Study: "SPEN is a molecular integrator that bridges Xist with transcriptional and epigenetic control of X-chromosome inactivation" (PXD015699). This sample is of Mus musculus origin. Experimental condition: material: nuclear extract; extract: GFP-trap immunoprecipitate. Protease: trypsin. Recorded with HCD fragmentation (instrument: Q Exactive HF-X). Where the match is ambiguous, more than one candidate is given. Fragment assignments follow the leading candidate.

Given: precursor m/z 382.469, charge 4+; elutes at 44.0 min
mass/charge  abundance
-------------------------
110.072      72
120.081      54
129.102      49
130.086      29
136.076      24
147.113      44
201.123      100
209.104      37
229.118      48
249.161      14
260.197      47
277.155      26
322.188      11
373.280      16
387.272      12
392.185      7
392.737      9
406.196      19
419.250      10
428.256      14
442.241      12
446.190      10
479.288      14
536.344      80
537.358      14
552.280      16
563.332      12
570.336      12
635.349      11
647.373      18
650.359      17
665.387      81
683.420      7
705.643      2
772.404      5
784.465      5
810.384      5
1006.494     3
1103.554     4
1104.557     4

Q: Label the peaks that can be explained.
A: y1 +K (147.113); y4 +GHT (442.241); y5 +K (570.336); y6 +L (683.420); y7 +T (784.465); y7++ (392.737); y8++ +A (428.256); b4 (446.190); y1-H2O (129.102); y1-NH3 (130.086); y5-NH3++ (277.155); y8-H2O++ (419.250); immonium H (110.072)

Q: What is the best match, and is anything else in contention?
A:
- STEQILATLKGHTK - confident, 99%

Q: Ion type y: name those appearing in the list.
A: y1, y4, y5, y6, y7 and y8.

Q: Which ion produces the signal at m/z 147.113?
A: m/z 147.113 represents y1, namely the last residue (K), charge 1+.